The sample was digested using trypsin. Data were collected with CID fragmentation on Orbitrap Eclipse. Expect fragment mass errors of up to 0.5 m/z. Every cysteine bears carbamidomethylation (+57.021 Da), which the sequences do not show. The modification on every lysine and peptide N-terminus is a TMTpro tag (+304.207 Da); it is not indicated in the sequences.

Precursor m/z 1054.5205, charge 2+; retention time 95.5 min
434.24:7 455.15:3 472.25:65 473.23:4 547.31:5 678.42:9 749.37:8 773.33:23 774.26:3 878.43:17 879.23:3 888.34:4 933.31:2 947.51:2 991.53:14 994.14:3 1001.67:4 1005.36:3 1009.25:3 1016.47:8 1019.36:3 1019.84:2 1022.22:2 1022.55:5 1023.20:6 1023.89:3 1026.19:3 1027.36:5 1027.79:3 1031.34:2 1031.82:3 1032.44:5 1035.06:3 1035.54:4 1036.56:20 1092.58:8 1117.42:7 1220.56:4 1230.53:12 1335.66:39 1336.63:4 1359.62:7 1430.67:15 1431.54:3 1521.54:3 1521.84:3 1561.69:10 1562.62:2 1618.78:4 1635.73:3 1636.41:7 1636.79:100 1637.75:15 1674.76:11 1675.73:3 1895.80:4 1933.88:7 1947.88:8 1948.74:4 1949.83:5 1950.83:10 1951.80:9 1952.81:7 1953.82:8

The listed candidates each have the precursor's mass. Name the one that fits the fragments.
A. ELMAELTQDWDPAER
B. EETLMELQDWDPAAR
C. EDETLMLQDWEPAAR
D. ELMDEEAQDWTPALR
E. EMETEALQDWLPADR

Pick A, ELMAELTQDWDPAER. Matching the b and y ions to the spectrum gives 22 for A, 4 for B, 6 for C, 7 for D and 3 for E.

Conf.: 0.99
Peak identities:
434.24  b1
455.15  y4-17
472.25  y4
473.23  y4 M+1
547.31  b2
678.42  b3
749.37  b4
773.33  y6
774.26  y6 M+1
878.43  b5
879.23  b5 M+1
888.34  y7
991.53  b6
1016.47  y8
1092.58  b7
1117.42  y9
1220.56  b8
1230.53  y10
1335.66  b9
1336.63  b9 M+1
1359.62  y11
1430.67  y12
1431.54  y12 M+1
1521.84  b10
1561.69  y13
1562.62  y13 M+1
1618.78  b11-18
1636.79  b11
1637.75  b11 M+1
1674.76  y14
1675.73  y14 M+1
1933.88  b14